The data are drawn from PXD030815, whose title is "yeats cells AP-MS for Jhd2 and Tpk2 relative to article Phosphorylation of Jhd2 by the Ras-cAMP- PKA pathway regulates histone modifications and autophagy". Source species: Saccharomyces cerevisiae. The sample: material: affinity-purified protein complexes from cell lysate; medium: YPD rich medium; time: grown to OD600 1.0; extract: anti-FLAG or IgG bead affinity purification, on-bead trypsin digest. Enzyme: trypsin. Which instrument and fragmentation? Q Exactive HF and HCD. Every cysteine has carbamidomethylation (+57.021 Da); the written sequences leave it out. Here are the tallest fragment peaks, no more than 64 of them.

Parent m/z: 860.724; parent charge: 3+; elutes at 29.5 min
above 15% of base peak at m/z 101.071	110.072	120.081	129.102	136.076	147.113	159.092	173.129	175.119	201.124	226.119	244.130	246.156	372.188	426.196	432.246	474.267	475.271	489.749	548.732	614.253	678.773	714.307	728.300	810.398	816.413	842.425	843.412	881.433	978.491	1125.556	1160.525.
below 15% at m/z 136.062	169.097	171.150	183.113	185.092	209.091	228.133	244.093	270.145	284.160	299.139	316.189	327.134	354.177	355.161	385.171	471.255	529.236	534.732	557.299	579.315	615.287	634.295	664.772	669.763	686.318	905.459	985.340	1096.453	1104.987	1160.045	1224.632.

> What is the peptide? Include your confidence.
#1 DKQVEDEDHMEVFPAGSSFPSTK | very high

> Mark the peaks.
101.071: Imm-Q
110.072: Imm-H
120.081: Imm-F
129.102: y1-H2O
147.113: y1
159.092: y3-H2O 2+
169.097: internal PA
185.092: internal PS
226.119: b2-H2O
228.133: internal QV
244.130: b2
354.177: b3-H2O
355.161: b3-NH3
372.188: b3
432.246: y4
471.255: b4
489.749: y10 2+
548.732: b9 2+
579.315: y5
614.253: b10 2+
669.763: b11-H2O 2+
678.773: b11 2+
728.300: b12 2+
810.398: y8
881.433: y9
978.491: y10
1096.453: b9
1104.987: y20 2+
1125.556: y11
1224.632: y12

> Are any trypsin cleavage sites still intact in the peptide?
Total missed: 1 (after K2).

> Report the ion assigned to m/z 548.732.
The peak at m/z 548.732 belongs to b9 2+, i.e. the first 9 residues (DKQVEDEDH), charge 2+.

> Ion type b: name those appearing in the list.
b2, b3, b4, b9, b10, b11 and b12.